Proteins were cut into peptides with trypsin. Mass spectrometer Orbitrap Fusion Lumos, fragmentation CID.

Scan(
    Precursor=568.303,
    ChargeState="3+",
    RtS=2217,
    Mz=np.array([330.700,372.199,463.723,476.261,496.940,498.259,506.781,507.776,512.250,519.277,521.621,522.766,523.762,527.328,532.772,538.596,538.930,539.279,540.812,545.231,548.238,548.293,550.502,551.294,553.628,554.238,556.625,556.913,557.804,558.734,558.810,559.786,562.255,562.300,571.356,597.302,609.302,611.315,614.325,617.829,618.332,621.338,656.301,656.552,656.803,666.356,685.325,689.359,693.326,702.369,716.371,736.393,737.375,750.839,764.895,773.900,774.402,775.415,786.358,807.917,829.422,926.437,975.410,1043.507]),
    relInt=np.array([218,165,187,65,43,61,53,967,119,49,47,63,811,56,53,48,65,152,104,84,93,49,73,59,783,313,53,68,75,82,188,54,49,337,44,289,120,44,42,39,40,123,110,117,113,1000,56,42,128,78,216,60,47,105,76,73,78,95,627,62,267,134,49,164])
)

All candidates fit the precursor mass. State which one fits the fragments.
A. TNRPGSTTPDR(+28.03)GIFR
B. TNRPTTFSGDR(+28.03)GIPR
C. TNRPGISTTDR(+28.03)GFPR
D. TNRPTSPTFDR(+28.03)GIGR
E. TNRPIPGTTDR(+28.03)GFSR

Choice C, TNRPGISTTDR(+28.03)GFPR.

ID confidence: strong, 90%
Matched peaks: 330.700 [y(5)++], 372.199 [b(3)], 476.261 [y(4)], 532.772 [y(9)++], 562.300 [parent-H2O+++], 614.325 [b(11)++], 617.829 [y(11)++], 618.332 [y(11)++ iso1], 666.356 [y(12)++], 716.371 [b(13)++], 764.895 [b(14)++], 775.415 [y(6)], 1043.507 [b(10)]